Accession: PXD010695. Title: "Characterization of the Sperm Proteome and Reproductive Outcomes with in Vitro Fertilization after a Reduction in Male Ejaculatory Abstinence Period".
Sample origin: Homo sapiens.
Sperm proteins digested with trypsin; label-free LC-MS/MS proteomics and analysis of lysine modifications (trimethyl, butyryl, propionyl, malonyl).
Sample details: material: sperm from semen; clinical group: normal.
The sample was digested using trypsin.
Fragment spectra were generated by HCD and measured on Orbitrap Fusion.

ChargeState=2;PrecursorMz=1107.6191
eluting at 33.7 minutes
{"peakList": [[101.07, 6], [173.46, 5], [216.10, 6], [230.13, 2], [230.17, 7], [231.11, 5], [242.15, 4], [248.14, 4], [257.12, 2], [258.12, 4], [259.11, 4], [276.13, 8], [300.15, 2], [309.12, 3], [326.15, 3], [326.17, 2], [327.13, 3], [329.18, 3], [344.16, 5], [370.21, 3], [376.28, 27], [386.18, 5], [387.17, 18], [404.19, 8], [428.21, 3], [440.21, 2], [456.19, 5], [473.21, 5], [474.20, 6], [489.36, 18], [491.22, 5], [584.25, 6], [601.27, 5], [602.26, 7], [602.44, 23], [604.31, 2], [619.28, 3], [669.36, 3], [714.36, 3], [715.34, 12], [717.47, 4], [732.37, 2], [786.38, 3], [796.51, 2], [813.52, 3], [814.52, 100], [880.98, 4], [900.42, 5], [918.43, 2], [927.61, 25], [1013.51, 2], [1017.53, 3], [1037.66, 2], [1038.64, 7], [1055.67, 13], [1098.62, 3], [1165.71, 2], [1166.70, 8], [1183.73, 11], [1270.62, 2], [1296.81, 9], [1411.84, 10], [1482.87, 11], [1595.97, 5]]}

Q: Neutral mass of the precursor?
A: 2213.224 Da, the result of (m/z minus 1.00728) times 2.

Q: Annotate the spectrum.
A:
- 376.28: y1 +K[TMT6plex]
- 489.36: y2 +L
- 602.44: y3 +I
- 717.47: y4 +D
- 814.52: y5 +P
- 927.61: y6 +L
- 1055.67: y7 +Q
- 1183.73: y8 +Q
- 1296.81: y9 +L
- 1411.84: y10 +D
- 1482.87: y11 +A
- 1595.97: y12 +L
- 276.13: b2 +QF
- 404.19: b3 +Q
- 491.22: b4 +S
- 619.28: b5 +Q
- 732.37: b6 +L
- 918.43: b8 +AD
- 796.51: y5-H2O
- 1037.66: y7-H2O
- 1038.64: y7-NH3
- 1165.71: y8-H2O
- 1166.70: y8-NH3
- 258.12: b2-H2O
- 259.11: b2-NH3
- 386.18: b3-H2O
- 387.17: b3-NH3
- 473.21: b4-H2O
- 474.20: b4-NH3
- 601.27: b5-H2O
- 602.26: b5-NH3
- 714.36: b6-H2O
- 715.34: b6-NH3
- 786.38: b7-NH3
- 900.42: b8-H2O
- 1013.51: b9-H2O
- 1270.62: b11-NH3
- 101.07: a1
- 248.14: a2
- 1098.62: p-H2O++
- 216.10: internal-QS
- 242.15: internal-QL
- 257.12: internal-QQ
- 300.15: internal-LAD
- 326.15: internal-QSQ-H2O
- 326.17: internal-LPD
- 329.18: internal-SQL
- 344.16: internal-QSQ
- 370.21: internal-LQQ
- 428.21: internal-QLAD
- 230.17: tag ion

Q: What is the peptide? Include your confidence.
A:
  QFQSQLADLQQLPDILK[TMT6plex] | 99%

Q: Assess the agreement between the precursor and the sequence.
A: The theoretical value, m/z 1107.6202, yields a relative error of -1.0 ppm.